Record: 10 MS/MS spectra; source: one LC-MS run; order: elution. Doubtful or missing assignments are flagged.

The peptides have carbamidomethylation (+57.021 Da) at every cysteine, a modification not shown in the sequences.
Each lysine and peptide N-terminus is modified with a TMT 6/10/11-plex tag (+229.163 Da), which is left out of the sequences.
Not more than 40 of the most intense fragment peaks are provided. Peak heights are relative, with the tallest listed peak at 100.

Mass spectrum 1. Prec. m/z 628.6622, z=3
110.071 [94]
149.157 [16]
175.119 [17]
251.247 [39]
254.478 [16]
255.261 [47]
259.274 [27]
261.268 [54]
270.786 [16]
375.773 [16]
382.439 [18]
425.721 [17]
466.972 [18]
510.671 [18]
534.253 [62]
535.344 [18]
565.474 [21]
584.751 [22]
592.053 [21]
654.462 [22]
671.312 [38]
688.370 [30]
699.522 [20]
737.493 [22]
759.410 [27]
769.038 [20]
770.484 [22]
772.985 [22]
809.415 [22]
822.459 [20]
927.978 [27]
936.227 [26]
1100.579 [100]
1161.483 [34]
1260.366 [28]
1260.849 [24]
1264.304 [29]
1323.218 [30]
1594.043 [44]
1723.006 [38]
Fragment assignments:
- y1, 175.119
- y7, 688.370
- y8, 759.410
- y12, 1100.579
- b3, 534.253
- b4, 671.312
- immonium H, 110.071
Putative peptide: GSCHIGGNLATNAGGLR
ID confidence: 90%
Precursor error: +0.7 ppm
Bond coverage: 6 of 16
Source protein: D-2-hydroxyglutarate dehydrogenase, mitochondrial (MGAL_10B075074, A0A8B6DE59)

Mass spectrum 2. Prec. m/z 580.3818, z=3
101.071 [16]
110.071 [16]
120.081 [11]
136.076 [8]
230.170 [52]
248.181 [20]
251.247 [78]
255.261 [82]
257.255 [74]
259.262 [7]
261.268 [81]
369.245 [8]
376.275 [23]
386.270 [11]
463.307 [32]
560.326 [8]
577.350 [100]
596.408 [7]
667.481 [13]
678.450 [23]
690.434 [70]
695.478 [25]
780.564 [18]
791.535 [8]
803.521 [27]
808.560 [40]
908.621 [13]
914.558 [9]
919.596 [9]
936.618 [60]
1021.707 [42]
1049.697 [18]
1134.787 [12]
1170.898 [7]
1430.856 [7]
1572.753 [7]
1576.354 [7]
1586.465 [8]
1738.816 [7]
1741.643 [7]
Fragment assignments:
- y1, 376.275
- y2, 463.307
- y3, 577.350
- y4, 690.434
- y5, 803.521
- b1, 386.270
- b3, 596.408
- b4, 695.478
- b5, 808.560
- b6, 936.618
- b7, 1049.697
- y3-NH3, 560.326
- y6-NH3, 914.558
- b4-NH3, 678.450
- b5-NH3, 791.535
- b6-NH3, 919.596
- a4, 667.481
- a5, 780.564
- a6, 908.621
- a7, 1021.707
- immonium Q, 101.071
- tag ion, 230.170
Putative peptide: RPLVLQLINSK
ID confidence: 99%
Precursor error: +0.1 ppm
Bond coverage: 9 of 10
Source protein: dynamin GTPase (MGAL_10B034037, A0A8B6FL00)

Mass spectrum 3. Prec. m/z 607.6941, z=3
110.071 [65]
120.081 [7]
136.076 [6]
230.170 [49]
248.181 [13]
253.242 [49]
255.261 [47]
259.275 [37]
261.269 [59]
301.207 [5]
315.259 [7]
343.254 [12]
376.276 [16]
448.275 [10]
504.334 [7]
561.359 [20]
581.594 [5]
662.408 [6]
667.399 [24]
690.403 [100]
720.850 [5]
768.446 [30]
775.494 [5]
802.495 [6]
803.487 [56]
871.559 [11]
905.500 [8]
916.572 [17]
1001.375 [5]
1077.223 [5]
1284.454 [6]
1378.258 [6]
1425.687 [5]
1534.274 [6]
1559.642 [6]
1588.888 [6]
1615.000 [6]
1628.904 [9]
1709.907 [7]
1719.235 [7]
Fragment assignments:
- y1, 376.276
- y2, 504.334
- y3, 667.399
- y4, 768.446
- y5, 905.500
- b1, 301.207
- b2, 448.275
- b3, 561.359
- b4, 690.403
- b5, 803.487
- b6, 916.572
- a4, 662.408
- a5, 775.494
- immonium H, 110.071
- immonium F, 120.081
- immonium Y, 136.076
- tag ion, 230.170
Putative peptide: AFLEILHTYQK
ID confidence: 99%
Precursor error: +0.1 ppm
Bond coverage: 10 of 10

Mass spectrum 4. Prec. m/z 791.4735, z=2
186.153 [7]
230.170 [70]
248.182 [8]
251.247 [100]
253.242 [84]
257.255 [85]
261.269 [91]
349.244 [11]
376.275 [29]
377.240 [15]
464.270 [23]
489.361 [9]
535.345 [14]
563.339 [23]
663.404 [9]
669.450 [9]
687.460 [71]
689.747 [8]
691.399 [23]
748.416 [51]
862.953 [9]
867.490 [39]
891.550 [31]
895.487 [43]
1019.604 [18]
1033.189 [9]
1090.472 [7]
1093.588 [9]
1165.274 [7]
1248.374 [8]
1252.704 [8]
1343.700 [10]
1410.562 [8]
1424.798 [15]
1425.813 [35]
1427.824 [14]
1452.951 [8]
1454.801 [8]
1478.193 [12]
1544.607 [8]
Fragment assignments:
- y1, 376.275
- y2, 489.361
- y4, 687.460
- y6, 891.550
- y7, 1019.604
- b1, 377.240
- b2, 464.270
- b3, 563.339
- b4, 691.399
- b5, 748.416
- b6, 895.487
- b8, 1093.588
- y4-H2O, 669.450
- a1, 349.244
- a3, 535.345
- a4, 663.404
- a6, 867.490
- tag ion, 230.170
Putative peptide: FSVQGFPTIK
ID confidence: 99%
Precursor error: -0.5 ppm
Bond coverage: 8 of 9
Source protein: protein disulfide-isomerase (MGAL_10B043772, A0A8B6FXU3)

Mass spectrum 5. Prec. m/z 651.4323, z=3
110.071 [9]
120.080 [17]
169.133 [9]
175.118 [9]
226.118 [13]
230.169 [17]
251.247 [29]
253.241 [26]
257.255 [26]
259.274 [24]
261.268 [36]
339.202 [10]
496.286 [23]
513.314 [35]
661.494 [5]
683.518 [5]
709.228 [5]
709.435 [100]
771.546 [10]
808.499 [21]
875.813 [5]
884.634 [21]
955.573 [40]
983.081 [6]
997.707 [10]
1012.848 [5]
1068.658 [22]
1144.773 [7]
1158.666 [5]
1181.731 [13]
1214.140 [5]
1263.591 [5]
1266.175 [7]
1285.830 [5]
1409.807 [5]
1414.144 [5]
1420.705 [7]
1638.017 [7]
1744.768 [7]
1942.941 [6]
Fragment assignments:
- y1, 175.118
- y4, 513.314
- y6, 709.435
- y7, 808.499
- y8, 955.573
- y9, 1068.658
- y10, 1181.731
- b3, 771.546
- b4, 884.634
- b5, 997.707
- b6, 1144.773
- y4-NH3, 496.286
- internal PQ, 226.118
- internal PQL, 339.202
- immonium F, 120.080
- tag ion, 230.169
Putative peptide: KAIIIFVPVPQLR
ID confidence: 99%
Precursor error: -0.1 ppm
Bond coverage: 7 of 12
Source protein: 40S ribosomal protein S7 (MGAL_10B002301, A0A8B6BRR2)

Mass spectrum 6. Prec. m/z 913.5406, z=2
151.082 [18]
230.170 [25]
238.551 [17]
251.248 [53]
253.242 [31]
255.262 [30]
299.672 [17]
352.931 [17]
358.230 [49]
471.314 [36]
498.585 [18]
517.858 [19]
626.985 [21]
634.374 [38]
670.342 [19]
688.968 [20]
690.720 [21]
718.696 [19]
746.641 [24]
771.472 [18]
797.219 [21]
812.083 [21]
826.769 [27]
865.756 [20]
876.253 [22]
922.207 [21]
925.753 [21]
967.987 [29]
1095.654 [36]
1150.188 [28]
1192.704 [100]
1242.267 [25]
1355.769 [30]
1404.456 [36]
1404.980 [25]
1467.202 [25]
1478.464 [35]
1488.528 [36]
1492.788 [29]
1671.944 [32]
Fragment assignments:
- y7, 771.472
- y10, 1095.654
- y11, 1192.704
- y12, 1355.769
- b1, 358.230
- b2, 471.314
- b3, 634.374
- tag ion, 230.170
Putative peptide: QIYPPINVLPSLSR
ID confidence: 90%
Precursor error: +0.1 ppm
Bond coverage: 5 of 13
Source protein: Vacuolar proton pump subunit B (MGAL_10B038217, A0A8B6E240)

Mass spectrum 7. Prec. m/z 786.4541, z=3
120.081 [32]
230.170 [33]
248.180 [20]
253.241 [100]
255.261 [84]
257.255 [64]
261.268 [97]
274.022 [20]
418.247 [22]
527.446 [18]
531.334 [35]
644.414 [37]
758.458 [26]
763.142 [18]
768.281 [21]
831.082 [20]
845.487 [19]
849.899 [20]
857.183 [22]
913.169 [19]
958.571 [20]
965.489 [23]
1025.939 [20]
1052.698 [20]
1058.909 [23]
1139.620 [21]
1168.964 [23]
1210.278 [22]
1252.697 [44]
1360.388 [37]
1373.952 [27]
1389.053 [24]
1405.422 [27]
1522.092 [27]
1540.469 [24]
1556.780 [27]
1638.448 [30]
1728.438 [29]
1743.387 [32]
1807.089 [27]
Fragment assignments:
- y7, 1139.620
- y8, 1252.697
- b2, 418.247
- b3, 531.334
- b4, 644.414
- b5, 758.458
- b6, 845.487
- b7, 958.571
- immonium F, 120.081
- tag ion, 230.170
Putative peptide: STLINSLFLTDLYKDR
ID confidence: 99%
Precursor error: -0.1 ppm
Bond coverage: 8 of 15
Source protein: Septin (MGAL_10B031471, A0A8B6ET38)

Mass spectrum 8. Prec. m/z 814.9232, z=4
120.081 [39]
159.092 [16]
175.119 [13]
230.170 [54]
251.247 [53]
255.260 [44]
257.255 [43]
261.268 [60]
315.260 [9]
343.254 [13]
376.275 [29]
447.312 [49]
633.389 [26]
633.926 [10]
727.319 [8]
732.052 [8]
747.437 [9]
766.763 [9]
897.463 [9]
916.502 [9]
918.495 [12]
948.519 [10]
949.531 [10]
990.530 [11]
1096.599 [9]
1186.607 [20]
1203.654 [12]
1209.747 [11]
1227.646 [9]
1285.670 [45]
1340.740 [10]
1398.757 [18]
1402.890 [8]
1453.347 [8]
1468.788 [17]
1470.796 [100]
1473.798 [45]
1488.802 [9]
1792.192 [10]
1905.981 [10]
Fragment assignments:
- y1, 376.275
- y2, 447.312
- y3, 633.389
- y4, 747.437
- y6, 918.495
- y18+++, 732.052
- y20++, 1227.646
- b7, 916.502
- immonium F, 120.081
- immonium W, 159.092
- tag ion, 230.170
Putative peptide: SGPFGQLFRPDNFVFGQSGAGNNWAK
ID confidence: 45%
Other contenders: SGPFGQIFRPDNFVFGQSGAGNNWAK (prob. 45%)
Leucine and isoleucine cannot be told apart here.

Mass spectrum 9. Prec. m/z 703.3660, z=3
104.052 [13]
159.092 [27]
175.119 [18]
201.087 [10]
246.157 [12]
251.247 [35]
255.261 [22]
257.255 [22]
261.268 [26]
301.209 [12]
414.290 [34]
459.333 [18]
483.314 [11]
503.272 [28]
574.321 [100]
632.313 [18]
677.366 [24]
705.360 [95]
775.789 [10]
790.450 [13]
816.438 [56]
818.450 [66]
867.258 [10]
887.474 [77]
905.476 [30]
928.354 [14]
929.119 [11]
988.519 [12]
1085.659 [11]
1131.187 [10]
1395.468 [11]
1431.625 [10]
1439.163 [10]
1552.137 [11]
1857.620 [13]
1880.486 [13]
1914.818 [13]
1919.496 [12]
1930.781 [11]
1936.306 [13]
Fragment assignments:
- y1, 175.119
- y2, 246.157
- y4, 503.272
- y5, 632.313
- y7, 816.438
- y8, 887.474
- y9, 988.519
- b1, 301.209
- b2, 414.290
- b3, 574.321
- b4, 705.360
- b5, 818.450
- b6, 905.476
- a4, 677.366
- a5, 790.450
- internal AE, 201.087
- immonium M, 104.052
- immonium W, 159.092
Putative peptide: ALCMLSNTTAIAEAWAR
ID confidence: 99%
Precursor error: +0.2 ppm
Bond coverage: 13 of 16

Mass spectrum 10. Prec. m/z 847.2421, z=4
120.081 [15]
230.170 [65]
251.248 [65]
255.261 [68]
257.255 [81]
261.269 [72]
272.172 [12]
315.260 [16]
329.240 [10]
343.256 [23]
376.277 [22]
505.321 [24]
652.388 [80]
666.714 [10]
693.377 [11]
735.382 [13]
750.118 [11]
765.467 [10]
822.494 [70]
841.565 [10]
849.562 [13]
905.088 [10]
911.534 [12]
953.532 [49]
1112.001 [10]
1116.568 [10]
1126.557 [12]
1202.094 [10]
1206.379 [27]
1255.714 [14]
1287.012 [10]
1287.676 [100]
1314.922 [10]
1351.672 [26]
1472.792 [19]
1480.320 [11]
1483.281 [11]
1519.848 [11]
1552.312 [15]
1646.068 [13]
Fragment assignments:
- y1, 376.277
- y2, 505.321
- y3, 652.388
- y4, 765.467
- y5, 822.494
- y6, 953.532
- b1, 329.240
- b3, 849.562
- immonium F, 120.081
- tag ion, 230.170
Putative peptide: VYKVPADEKEALTTSLMGLFEK
ID confidence: 90%
Precursor error: +0.1 ppm
Bond coverage: 8 of 21
Source protein: Rab GDP dissociation inhibitor (MGAL_10B006587, A0A8B6BG90)

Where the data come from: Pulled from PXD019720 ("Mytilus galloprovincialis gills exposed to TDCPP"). Sample organism: Mytilus galloprovincialis. Recorded for this sample: run type: fraction series; material: gills; mixed conditions: control, solvent control (acetone) and TDCPP 10 µg/L at 7 and 28 days; extract: high pH reversed-phase peptide fraction; fraction: fraction 8. Digestion protease: trypsin. The measurements were made on LTQ Orbitrap Elite.